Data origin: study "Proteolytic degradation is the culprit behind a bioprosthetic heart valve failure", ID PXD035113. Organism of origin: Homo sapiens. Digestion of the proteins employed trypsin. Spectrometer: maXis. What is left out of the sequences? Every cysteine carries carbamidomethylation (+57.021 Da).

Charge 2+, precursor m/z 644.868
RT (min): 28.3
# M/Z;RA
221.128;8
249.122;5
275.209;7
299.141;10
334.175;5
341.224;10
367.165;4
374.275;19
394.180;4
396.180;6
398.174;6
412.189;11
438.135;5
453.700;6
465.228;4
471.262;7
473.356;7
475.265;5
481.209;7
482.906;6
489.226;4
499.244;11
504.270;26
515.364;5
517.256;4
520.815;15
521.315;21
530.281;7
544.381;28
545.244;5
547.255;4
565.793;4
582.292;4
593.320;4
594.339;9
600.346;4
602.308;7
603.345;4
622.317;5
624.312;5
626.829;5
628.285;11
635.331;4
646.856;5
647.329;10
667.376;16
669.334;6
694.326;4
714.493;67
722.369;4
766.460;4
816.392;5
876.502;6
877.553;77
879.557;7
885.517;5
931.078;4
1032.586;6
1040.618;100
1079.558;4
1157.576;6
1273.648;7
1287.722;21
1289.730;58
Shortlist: {"TFYYAVAVVKK": "almost certain, 99%"}
Modified residues: none; Elemental formula: C64H97N13O15; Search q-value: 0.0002; Source protein: Serotransferrin (TF, P02787); Location: 112-122; Organism: Homo sapiens; Cleavage: one end was not made by the enzyme
Peaks accounted for: 221.128 = a2, 249.122 = b2, 275.209 = y2, 334.175 = int(YAV), 374.275 = y3, 394.180 = b3-H2O, 398.174 = int(YYA), 412.189 = b3, 520.815 = y9 2+, 544.381 = y5, 545.244 = int(FYYA), 594.339 = y10 2+, 628.285 = b5-H2O, 714.493 = y7, 816.392 = b7, 877.553 = y8, 1040.618 = y9